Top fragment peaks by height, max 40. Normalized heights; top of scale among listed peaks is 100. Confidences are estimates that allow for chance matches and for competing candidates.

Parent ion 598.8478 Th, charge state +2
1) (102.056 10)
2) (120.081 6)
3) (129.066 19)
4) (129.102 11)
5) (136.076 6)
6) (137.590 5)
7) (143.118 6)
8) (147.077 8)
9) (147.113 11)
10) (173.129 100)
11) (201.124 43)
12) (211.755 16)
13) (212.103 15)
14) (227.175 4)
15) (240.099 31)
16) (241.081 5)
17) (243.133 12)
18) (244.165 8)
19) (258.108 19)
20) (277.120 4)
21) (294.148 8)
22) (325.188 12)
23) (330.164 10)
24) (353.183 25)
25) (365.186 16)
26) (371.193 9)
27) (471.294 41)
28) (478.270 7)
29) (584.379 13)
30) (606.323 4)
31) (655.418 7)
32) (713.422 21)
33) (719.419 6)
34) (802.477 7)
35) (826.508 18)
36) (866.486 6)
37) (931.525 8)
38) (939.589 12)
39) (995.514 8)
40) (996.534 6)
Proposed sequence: EQLLELPNIK
P(correct): 99%
Theoretical neutral mass: 1195.6812 Da; Precursor mass error: -0.2 ppm; Intensity explained: 41%; Bond coverage: 6 of 9; Source protein: DNA polymerase/3'-5' exonuclease PolX (polX, P94544); Residues: 208-217; Taxon: Bacillus subtilis
Fragment ions: 471.294 = y4, 240.099 = b2-H2O, 353.183 = b3-H2O, 713.422 = y6, 258.108 = b2, 826.508 = y7, 584.379 = y5, 325.188 = internal LPN, 939.589 = y8, 147.113 = y1, 129.102 = y1-H2O, 102.056 = a1, 371.193 = b3, 241.081 = b2-NH3

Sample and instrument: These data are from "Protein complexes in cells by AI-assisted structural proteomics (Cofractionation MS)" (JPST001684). The sample was sourced from Bacillus subtilis subsp. subtilis str. 168. Sample details: strain: 168. Protein cleavage by trypsin. Acquisition instrument: Q Exactive.